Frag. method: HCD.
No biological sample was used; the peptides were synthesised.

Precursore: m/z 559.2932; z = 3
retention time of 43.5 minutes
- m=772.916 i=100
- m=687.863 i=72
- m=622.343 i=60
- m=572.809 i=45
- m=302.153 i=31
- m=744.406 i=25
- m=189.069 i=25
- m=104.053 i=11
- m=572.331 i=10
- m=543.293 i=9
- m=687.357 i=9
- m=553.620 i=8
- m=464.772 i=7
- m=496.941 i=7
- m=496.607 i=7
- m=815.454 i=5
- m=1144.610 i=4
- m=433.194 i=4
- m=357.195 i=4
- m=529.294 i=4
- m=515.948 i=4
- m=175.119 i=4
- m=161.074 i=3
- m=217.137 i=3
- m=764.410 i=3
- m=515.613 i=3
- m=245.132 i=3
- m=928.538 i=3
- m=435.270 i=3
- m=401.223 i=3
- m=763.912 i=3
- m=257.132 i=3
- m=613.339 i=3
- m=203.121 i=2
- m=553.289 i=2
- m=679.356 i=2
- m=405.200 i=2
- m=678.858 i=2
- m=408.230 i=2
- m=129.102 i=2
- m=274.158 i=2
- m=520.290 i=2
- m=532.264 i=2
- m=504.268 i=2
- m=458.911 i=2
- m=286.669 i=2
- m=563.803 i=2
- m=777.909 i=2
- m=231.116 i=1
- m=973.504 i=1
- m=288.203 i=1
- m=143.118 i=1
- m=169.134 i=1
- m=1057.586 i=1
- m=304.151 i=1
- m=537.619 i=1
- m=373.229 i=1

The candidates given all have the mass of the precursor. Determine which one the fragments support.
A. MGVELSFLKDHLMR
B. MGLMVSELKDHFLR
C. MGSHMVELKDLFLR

MGLMVSELKDHFLR, option B.

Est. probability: 99%
Assignments: 104.053 imm(M), 161.074 a2, 175.119 y1, 189.069 b2, 203.121 int(MV-CO), 217.137 int(LM-CO), 231.116 int(MV), 245.132 int(LM), 274.158 a3, 286.669 y4 2+, 288.203 y2, 302.153 b3, 401.223 int(GLMV), 405.200 a4, 408.230 y6 2+, 433.194 b4, 435.270 y3, 458.911 y11 3+, 464.772 y7 2+, 496.607 y12 3+, 496.941 y12 3+ M+1, 504.268 a5, 515.613 y13 3+, 515.948 y13 3+ M+1, 520.290 y8-H2O 2+, 529.294 y8 2+, 532.264 b5, 553.289 prec-H2O 3+, 553.620 prec-NH3 3+, 563.803 y9-H2O 2+, 572.331 y4, 572.809 y9 2+, 613.339 y10-H2O 2+, 622.343 y10 2+, 678.858 y11-H2O 2+, 679.356 y11-NH3 2+, 687.357 y5, 687.863 y11 2+, 744.406 y12 2+, 763.912 y13-H2O 2+, 764.410 y13-NH3 2+, 772.916 y13 2+, 815.454 y6, 928.538 y7, 1057.586 y8, 1144.610 y9